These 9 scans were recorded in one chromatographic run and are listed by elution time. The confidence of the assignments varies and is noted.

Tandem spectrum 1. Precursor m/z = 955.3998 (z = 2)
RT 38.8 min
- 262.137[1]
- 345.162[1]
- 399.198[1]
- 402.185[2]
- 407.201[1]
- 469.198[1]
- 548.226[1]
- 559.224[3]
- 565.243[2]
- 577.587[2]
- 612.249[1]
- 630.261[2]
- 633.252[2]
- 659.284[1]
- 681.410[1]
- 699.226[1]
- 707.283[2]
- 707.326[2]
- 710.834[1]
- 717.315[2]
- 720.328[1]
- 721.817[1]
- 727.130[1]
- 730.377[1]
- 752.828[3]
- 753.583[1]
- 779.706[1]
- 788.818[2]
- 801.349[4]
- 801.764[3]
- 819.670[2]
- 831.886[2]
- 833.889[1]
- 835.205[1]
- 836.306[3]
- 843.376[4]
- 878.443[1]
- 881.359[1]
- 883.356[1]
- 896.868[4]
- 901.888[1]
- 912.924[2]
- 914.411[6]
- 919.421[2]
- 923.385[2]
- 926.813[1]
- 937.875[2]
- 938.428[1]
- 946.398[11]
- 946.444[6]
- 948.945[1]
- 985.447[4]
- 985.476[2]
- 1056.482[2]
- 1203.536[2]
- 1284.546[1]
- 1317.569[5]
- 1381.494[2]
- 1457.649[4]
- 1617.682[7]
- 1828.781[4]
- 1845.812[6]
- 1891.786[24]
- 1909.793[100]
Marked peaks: y2+ = 262.137, y3+ = 399.198, y4+ = 559.224, y5+ = 630.261, y7+ = 843.376, y8+ = 914.411, y9+ = 985.447, y10+ = 1056.482, y11+ = 1203.536, y12+ = 1317.569, y12++ = 659.284, y14+ = 1617.682, b5+ = 707.283, y5-H2O+ = 612.249, b6-H2O+ = 836.306, precursor-H2O++ = 946.398, precursor+ = 1909.793
Best candidate: EYNWNM[Oxidation]AAANVAC[Carbamidomethyl]HDK
Estimated confidence: near certain, 99%
Mods: oxidation on M6 and carbamidomethylation on C13
Chemical formula: C80H116N24O27S2
Share of listed intensity explained: 58%
Observed mass: 1908.785 Da

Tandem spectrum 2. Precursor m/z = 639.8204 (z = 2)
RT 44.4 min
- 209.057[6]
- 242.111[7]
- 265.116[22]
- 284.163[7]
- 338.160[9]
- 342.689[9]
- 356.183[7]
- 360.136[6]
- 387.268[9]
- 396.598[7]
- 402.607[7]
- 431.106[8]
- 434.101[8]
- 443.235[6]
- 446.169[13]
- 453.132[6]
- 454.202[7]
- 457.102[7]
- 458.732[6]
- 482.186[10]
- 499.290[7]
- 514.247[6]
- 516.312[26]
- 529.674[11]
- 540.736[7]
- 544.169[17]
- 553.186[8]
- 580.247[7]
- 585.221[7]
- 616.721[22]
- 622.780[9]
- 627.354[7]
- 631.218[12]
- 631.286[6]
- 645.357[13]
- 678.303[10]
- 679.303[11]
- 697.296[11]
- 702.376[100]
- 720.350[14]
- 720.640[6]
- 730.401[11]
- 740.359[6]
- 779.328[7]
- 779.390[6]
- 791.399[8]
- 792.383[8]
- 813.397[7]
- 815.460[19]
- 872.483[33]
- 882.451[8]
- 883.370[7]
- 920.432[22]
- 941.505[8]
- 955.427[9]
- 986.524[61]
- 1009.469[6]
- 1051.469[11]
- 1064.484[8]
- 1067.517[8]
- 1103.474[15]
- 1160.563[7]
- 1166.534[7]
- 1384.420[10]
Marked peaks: y3+ = 387.268, y4+ = 516.312, y5+ = 645.357, y6+ = 702.376, y7+ = 815.460, y8+ = 872.483, y9+ = 986.524, y4-NH3+ = 499.290, y6-H2O++ = 342.689, b4-H2O+ = 446.169, a2+ = 265.116
Best candidate: EYNGLGEEVIR
Estimated confidence: near certain, 99%
Mods: none
Chemical formula: C55H87N15O20
Share of listed intensity explained: 40%
Observed mass: 1277.626 Da

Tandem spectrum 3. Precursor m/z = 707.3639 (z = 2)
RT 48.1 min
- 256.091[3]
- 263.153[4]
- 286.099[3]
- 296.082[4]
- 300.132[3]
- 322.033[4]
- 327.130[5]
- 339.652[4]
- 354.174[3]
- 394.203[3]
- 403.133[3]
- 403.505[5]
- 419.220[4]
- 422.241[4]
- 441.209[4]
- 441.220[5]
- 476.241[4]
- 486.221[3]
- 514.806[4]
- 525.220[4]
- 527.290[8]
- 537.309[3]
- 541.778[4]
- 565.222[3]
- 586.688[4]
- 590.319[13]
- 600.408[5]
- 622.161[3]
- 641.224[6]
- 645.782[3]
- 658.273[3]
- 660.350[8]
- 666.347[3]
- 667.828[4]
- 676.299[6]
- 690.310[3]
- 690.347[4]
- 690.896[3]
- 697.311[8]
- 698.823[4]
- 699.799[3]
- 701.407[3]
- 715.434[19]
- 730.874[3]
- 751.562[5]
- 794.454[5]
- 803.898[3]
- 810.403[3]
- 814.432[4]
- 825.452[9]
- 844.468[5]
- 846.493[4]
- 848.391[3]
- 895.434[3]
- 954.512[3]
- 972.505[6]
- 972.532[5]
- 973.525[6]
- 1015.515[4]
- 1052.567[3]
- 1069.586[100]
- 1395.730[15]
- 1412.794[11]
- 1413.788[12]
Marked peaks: y5+ = 600.408, y6+ = 715.434, y7+ = 844.468, y8+ = 972.532, y9+ = 1069.586, y8-H2O+ = 954.512, y9-NH3+ = 1052.567, y10-H2O++ = 590.319, b3-H2O+ = 327.130, internal QPQ = 354.174, internal SQPQ = 441.209, internal QEDI = 486.221, internal PQEDIN = 697.311
Best candidate: ESQPQEDINLLK
Estimated confidence: very likely, 90%
Mods: none
Chemical formula: C60H100N16O23
Share of listed intensity explained: 43%
Observed mass: 1412.713 Da

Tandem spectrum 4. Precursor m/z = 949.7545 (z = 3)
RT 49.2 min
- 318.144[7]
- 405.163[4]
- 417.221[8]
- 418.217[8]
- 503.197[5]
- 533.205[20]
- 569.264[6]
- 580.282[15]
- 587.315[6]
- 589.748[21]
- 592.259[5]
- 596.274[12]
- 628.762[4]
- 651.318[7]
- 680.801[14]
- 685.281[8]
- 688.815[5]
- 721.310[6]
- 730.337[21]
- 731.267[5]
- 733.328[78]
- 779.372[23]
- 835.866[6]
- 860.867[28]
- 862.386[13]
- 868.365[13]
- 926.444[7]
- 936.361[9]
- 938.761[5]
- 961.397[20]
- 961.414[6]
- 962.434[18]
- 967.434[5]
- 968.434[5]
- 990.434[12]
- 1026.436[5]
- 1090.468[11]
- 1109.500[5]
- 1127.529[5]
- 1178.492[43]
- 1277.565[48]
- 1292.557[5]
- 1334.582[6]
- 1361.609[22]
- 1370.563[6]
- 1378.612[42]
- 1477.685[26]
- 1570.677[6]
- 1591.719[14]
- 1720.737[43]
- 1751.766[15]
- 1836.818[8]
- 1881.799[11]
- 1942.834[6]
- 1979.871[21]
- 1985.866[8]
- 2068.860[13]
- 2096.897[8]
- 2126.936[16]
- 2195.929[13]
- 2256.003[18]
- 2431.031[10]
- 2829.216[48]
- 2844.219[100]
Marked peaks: y6+ = 733.328, y8+ = 962.434, y10++ = 596.274, y13++ = 688.815, y16+ = 1720.737, y16++ = 860.867, y19++ = 961.414, y20+ = 2068.860, y23+ = 2431.031, b3+ = 318.144, b4+ = 417.221, b5+ = 580.282, b6+ = 651.318, b7+ = 779.372, b8+ = 926.444, b11+ = 1127.529, y20-NH3++ = 1026.436, y21-NH3++ = 1090.468, b6-CH4SO+ = 587.315, b11-H2O+ = 1109.500, b21-H2O+ = 2096.897
Best candidate: AM[Oxidation]VVYAQFGGSPC[Carbamidomethyl]SGGATQTQPC[Carbamidomethyl]ETAR
Estimated confidence: very likely, 90%
Mods: oxidation on M2, carbamidomethylation on C13 and carbamidomethylation on C23
Chemical formula: C117H183N35O42S3
Share of listed intensity explained: 31%
Observed mass: 2846.242 Da
Probable co-eluting peptide: GSHSHGMGGQEIVTVNC[Carbamidomethyl]EVFENENSK, 3+, precursor 949.42. Ions: b12+ = 1178.492, b13+ = 1277.565, b14+ = 1378.612, b15+ = 1477.685, b16+ = 1591.719, b17+ = 1751.766, b19+ = 1979.871, b20+ = 2126.936

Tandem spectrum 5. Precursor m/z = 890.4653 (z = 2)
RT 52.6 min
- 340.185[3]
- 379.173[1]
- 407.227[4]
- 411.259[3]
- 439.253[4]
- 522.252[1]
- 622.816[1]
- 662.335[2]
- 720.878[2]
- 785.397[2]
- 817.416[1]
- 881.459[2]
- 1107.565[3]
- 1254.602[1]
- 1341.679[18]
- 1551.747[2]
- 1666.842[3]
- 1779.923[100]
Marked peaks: y3+ = 407.227, y4+ = 522.252, y10+ = 1107.565, y11++ = 622.816, y12+ = 1341.679, y13++ = 720.878, y14++ = 785.397, y15+ = 1666.842, b3+ = 340.185, b4+ = 439.253, b8+ = 817.416, y12-H2O++ = 662.335, a4+ = 411.259, precursor-H2O++ = 881.459, precursor+ = 1779.923, internal PHGS = 379.173
Best candidate: LPEVPHGSTVQIDPYK
Estimated confidence: near certain, 99%
Mods: none
Chemical formula: C81H126N20O25
Share of listed intensity explained: 98%
Observed mass: 1778.916 Da

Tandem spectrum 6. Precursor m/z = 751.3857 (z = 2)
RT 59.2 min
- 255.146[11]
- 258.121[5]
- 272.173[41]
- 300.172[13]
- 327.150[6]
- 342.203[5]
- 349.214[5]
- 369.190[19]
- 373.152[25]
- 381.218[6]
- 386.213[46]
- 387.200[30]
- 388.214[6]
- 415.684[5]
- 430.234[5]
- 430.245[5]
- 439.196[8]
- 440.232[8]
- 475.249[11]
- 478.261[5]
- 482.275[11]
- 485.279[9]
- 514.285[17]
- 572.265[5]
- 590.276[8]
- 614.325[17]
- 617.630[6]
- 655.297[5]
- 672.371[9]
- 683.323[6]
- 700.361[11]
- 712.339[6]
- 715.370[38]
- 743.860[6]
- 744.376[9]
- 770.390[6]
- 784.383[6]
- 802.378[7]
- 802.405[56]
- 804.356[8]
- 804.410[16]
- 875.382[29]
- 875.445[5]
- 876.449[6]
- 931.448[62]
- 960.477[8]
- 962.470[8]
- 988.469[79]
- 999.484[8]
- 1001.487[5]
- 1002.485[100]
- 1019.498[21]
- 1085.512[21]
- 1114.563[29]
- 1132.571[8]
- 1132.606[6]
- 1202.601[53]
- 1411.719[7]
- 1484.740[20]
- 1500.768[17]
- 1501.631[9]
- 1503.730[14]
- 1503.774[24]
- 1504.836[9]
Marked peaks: y4+ = 386.213, y5+ = 485.279, y6+ = 614.325, y7+ = 715.370, y8+ = 802.405, y9+ = 931.448, y10+ = 1002.485, y12+ = 1202.601, b2+ = 300.172, b3+ = 387.200, b6+ = 700.361, y8-H2O+ = 784.383, b3-H2O+ = 369.190, b4-H2O+ = 482.275, b9-H2O+ = 999.484, a2+ = 272.173, a6+ = 672.371
Best candidate: WISIAESTEVPGGR
Estimated confidence: near certain, 99%
Mods: none
Chemical formula: C66H104N18O22
Share of listed intensity explained: 49%
Observed mass: 1500.757 Da

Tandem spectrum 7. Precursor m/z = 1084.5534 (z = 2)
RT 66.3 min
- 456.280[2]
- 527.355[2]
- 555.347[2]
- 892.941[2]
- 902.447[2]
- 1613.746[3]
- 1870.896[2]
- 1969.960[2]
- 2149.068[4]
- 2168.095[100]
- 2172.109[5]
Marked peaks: y7+ = 902.447, y14+ = 1613.746, y17+ = 1870.896, y18+ = 1969.960, b6+ = 555.347, a6+ = 527.355, precursor+ = 2168.095
Best candidate: VVVSGLPDDDGVIQYGHELR
Estimated confidence: toss-up, 60%
Observed mass: 2167.092 Da

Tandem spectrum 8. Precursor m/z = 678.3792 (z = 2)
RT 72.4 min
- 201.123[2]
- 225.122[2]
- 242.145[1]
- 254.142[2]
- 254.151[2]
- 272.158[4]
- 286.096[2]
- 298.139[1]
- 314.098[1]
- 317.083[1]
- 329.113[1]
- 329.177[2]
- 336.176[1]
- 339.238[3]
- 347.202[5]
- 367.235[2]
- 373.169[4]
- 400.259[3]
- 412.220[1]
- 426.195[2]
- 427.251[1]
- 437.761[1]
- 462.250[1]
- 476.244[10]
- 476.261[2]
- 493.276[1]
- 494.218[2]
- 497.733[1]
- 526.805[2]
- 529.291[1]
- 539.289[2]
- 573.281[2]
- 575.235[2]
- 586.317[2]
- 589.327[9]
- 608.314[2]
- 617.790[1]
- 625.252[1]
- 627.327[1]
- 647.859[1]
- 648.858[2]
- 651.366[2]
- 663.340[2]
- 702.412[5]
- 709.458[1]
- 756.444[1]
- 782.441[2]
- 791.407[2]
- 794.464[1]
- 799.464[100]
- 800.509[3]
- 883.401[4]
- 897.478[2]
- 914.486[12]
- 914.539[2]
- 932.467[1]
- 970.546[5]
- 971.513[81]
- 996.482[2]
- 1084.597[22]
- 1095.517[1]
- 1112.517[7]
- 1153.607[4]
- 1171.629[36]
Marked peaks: y3+ = 347.202, y4+ = 476.244, y5+ = 589.327, y6+ = 702.412, y7+ = 799.464, y8+ = 914.486, y9+ = 971.513, y10+ = 1084.597, y11+ = 1171.629, y11++ = 586.317, b3+ = 272.158, y7-NH3+ = 782.441, y11-H2O+ = 1153.607, b3-H2O+ = 254.151, b4-H2O+ = 367.235, internal IS = 201.123, internal SIGD = 373.169, internal LLEA = 427.251
Best candidate: AISIGDPLLEATR
Estimated confidence: near certain, 99%
Mods: none
Chemical formula: C59H102N16O20
Share of listed intensity explained: 78%
Observed mass: 1354.744 Da

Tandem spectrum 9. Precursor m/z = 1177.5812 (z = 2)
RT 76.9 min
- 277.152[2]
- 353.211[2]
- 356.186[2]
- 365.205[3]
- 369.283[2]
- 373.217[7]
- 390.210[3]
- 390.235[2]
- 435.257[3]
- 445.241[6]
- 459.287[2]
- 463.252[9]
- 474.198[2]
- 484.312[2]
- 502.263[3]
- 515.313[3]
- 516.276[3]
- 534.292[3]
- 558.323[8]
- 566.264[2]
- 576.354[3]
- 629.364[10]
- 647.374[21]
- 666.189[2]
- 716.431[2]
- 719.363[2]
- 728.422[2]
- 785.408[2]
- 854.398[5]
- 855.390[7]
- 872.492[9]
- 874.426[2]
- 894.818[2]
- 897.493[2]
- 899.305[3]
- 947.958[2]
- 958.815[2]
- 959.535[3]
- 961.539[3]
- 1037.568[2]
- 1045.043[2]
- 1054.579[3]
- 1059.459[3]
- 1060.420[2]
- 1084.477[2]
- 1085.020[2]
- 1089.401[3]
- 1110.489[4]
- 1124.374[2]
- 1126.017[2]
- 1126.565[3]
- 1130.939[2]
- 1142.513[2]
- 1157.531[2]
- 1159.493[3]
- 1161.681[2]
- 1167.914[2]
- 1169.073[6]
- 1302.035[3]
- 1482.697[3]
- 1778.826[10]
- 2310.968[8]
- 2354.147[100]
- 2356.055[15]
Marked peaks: y3+ = 373.217, y6+ = 719.363, y12+ = 1482.697, y15++ = 854.398, y16+ = 1778.826, b2+ = 277.152, b4+ = 463.252, b6+ = 647.374, b9+ = 872.492, b10+ = 959.535, y3-NH3+ = 356.186, b4-H2O+ = 445.241, b5-H2O+ = 558.323, b6-H2O+ = 629.364, b11-H2O+ = 1054.579, precursor-NH3++ = 1169.073, precursor+ = 2354.147
Best candidate: LYSVIAPGASITWM[Oxidation]ESC[Carbamidomethyl]VPTR
Estimated confidence: very likely, 90%
Mods: oxidation on M14 and carbamidomethylation on C17
Chemical formula: C104H164N26O32S2
Share of listed intensity explained: 60%
Observed mass: 2353.148 Da

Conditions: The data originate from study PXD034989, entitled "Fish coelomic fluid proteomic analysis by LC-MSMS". The sample was digested using trypsin. MS/MS acquired on timsTOF Pro.